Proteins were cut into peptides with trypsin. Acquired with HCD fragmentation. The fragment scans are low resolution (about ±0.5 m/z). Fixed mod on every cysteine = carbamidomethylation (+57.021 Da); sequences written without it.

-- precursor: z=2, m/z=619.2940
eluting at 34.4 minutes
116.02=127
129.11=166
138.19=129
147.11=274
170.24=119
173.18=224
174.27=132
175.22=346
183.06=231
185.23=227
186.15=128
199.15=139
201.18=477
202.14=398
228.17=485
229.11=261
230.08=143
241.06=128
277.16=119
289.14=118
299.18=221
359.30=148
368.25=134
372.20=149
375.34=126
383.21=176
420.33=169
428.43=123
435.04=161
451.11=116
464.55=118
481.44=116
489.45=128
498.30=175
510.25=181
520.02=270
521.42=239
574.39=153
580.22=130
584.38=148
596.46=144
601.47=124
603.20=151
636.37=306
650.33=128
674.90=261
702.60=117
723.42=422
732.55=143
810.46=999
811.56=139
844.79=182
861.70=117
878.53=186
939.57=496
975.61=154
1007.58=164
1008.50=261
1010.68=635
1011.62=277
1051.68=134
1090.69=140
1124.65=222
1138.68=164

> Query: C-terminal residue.
That is arginine (R).

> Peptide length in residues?
Residue count: 11.

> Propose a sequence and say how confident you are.
INAESSGQFER (99%)

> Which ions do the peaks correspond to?
175.22 y1, 636.37 y5, 723.42 y6, 810.46 y7, 939.57 y8, 1010.68 y9, 1124.65 y10, 228.17 b2, 299.18 b3, 428.43 b4, 498.30 b5-NH3, 584.38 b6-H2O, 574.39 a6, 811.56 y7 13C, 1011.62 y9 13C

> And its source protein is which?
Fe-S cluster assembly protein SufB (DR_2106, Q9RSL8), residues 207 to 217.

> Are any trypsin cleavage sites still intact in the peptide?
Zero missed sites.

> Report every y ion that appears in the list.
y1, y5, y6, y7, y8, y9 and y10.

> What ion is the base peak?
At m/z 810.46 the ion is y7, which denotes the last 7 residues (SSGQFER), charge 1+.